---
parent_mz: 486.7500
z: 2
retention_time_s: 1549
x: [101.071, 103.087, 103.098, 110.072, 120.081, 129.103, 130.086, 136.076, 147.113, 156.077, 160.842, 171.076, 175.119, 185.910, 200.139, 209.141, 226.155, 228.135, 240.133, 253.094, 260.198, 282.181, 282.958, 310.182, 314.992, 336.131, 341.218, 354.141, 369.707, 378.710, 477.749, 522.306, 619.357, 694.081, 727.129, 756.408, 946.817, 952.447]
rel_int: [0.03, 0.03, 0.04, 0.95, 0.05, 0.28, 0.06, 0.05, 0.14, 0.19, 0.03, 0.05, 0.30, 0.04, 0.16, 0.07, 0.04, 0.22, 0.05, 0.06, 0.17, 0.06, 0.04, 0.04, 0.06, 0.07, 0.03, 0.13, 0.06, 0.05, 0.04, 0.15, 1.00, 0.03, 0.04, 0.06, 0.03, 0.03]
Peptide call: TDHPALYR (0.95)
Precursor mass error: +3.0 ppm
Cleavages seen: 4 of 7
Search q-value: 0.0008
Protein match: Mitochondrial tRNA-specific 2-thiouridylase 1 (TRMU, O75648)
Taxon: Homo sapiens
Order taken from the database: T1-D2, A5-Y7
Peak labels: y1 = 175.12, y4 = 522.31, y5 = 619.36, y5^2 = 310.18, y6 = 756.41, y6^2 = 378.71, b3 = 354.14, b3-H2O = 336.13, p-H2O^2 = 477.75, int DH = 253.09, int PAL = 282.18, H immonium = 110.07, Y immonium = 136.08

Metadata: The sample was taken from Homo sapiens. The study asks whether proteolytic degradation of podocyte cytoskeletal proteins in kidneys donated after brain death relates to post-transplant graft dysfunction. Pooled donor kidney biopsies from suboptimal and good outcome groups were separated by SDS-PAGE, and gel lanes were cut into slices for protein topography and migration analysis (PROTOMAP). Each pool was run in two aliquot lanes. Experimental condition: run type: fraction series; material: kidney cortex biopsy, pooled; fraction: gel slice 15. The protease used was trypsin. Acquisition was done on Q Exactive HF.